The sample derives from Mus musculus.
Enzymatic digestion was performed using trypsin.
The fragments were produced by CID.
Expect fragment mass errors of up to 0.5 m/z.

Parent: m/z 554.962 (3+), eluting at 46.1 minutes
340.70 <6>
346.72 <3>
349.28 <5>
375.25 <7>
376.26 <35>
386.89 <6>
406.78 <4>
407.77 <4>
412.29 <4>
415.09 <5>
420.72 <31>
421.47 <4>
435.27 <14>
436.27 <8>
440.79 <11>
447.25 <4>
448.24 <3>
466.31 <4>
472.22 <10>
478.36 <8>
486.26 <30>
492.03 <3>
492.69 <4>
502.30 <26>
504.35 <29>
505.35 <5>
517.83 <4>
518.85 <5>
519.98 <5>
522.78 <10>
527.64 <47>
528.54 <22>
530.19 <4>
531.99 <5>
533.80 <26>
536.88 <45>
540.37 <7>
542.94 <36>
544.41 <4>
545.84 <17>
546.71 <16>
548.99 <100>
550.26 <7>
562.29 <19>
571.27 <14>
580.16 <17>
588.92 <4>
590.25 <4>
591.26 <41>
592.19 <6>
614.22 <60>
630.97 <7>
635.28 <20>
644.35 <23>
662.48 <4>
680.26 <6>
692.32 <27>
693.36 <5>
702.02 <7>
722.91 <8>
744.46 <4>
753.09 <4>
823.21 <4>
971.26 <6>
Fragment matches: 376.26 is y_1; 504.35 is y_2; 591.26 is y_3; 692.32 is y_4; 466.31 is b_2; 680.26 is b_4; 420.72 is b_5++; 536.88 is b_7++; 580.16 is b_8++; 644.35 is b_9++; 527.64 is b_7-H2O++; 571.27 is b_8-H2O++; 635.28 is b_9-H2O++; 486.26 is b_6++ or y_2-H2O; 548.99 is prec-H2O+++; 505.35 is y_2 M+1; 592.19 is y_3 M+1; 693.36 is y_4 M+1
Proposed sequence: [TMT6plex]-VHVDC[Carbamidomethyl]MTSQK[TMT6plex] - 99%
Modifications: a TMT 6/10/11-plex tag on the N-terminus, carbamidomethylation on C5 and a TMT 6/10/11-plex tag on K10; Elemental formula: C64[13C]8H121N17[15N]2O21S2; Matched intensity: 53%; Bonds covered: 7 of 9; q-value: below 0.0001; Species: Mus musculus; Stretches of unproven order: V1-H2, V3-D4